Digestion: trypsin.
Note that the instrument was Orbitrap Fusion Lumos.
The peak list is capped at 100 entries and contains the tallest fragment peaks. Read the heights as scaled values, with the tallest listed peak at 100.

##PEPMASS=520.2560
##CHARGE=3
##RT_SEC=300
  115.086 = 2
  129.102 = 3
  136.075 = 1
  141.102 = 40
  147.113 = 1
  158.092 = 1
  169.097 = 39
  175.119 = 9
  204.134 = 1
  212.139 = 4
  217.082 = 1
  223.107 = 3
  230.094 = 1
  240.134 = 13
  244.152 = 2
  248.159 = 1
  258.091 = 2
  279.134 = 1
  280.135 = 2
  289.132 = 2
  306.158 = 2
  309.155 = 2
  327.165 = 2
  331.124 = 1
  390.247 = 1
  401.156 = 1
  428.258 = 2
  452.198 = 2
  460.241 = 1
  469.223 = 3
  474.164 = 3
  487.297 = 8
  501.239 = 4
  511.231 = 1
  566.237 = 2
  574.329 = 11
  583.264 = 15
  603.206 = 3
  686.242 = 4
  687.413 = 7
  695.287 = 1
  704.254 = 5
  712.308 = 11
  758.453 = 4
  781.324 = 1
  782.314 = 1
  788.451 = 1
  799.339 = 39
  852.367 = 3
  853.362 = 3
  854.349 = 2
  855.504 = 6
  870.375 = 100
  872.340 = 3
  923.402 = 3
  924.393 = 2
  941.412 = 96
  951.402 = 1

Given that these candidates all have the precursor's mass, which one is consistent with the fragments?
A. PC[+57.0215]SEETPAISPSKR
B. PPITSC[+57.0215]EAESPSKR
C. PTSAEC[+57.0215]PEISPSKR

It's A: PC[+57.0215]SEETPAISPSKR.

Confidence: very strong, 99%
Ions assigned: 158.092 (y1-NH3), 175.119 (y1), 230.094 (a2), 244.152 (y4++), 258.091 (b2), 390.247 (y3), 428.258 (y8++), 474.164 (b4), 487.297 (y4), 574.329 (y5), 603.206 (b5), 686.242 (b6-H2O), 687.413 (y6), 704.254 (b6), 758.453 (y7), 855.504 (y8), 872.340 (b8)